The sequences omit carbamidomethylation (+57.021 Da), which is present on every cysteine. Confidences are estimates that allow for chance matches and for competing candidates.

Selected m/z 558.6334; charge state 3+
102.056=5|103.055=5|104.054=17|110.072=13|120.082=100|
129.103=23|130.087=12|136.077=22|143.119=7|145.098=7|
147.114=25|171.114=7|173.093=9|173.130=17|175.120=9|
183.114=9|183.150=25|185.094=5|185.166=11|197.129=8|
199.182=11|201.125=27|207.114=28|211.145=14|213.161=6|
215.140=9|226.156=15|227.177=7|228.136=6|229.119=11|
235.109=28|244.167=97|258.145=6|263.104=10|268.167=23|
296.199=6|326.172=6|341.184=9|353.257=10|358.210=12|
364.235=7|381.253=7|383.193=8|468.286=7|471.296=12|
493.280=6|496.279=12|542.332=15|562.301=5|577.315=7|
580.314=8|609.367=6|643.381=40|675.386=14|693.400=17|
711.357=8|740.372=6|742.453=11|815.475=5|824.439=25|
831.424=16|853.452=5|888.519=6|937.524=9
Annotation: 120.082 immonium F, 129.103 y1-H2O, 130.087 y1-NH3, 147.114 y1, 201.125 a2, 226.156 y2-H2O, 229.119 b2, 244.167 y2, 258.145 internal-GIS, 268.167 internal-PLG, 326.172 b3, 381.253 internal-PLGI, 383.193 internal-DPLG, 468.286 a5, 496.279 b5, 609.367 b6, 831.424 y8
ID: IDPLGISFGDNTTVPK (probable)
Modifications: none; Chemical formula: C75H120N18O25; Theoretical neutral mass: 1672.8672 Da; Matched intensity: 43%; Backbone bonds with an ion: 7 of 15; From protein: 2-oxoglutarate dehydrogenase, mitochondrial (KGD1, A0A1D8PJ26); Protein positions: 133-148; Taxon: Candida albicans

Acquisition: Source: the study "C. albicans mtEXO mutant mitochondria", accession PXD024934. Organism(s): Candida albicans. Conditions of this sample: material: isolated mitochondria; extract: FASP trypsin digest. The sample was digested using trypsin. For these measurements the instrument was LTQ Orbitrap Elite and fragmentation was done by HCD.